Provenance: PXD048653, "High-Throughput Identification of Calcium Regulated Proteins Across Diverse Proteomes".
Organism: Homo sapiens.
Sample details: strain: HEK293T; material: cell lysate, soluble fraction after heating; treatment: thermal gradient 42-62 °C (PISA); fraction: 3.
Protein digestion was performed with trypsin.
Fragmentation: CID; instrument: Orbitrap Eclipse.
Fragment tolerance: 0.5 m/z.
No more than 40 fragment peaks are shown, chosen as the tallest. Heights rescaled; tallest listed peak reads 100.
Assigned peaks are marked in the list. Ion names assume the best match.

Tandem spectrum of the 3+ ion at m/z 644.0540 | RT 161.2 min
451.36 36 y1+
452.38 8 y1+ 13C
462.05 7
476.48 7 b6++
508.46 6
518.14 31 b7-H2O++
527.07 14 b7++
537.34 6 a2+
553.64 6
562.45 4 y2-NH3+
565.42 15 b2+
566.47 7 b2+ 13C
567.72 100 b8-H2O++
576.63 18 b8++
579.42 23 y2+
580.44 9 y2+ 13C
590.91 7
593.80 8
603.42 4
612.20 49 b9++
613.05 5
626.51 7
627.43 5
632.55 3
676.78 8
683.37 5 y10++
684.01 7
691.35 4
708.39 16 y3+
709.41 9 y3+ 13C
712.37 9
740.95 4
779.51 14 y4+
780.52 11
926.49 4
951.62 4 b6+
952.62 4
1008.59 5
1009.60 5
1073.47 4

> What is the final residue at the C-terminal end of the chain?
Lysine, K.

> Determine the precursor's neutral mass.
1929.140 Da. Working: subtract the proton mass 1.00728 from the m/z, then multiply by 3.

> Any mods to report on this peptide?
Affirmative: a TMTpro tag on the N-terminus and a TMTpro tag on K12.

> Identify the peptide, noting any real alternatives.
[TMTpro]-LFSSIVTVAEQK[TMTpro], probability 99%

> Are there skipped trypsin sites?
No site was missed.

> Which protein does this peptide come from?
tRNA-dihydrouridine(20) synthase [NAD(P)+]-like (DUS2, Q9NX74), residues 398 to 409.

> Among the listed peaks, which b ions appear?
b2, b6, b7, b8 and b9.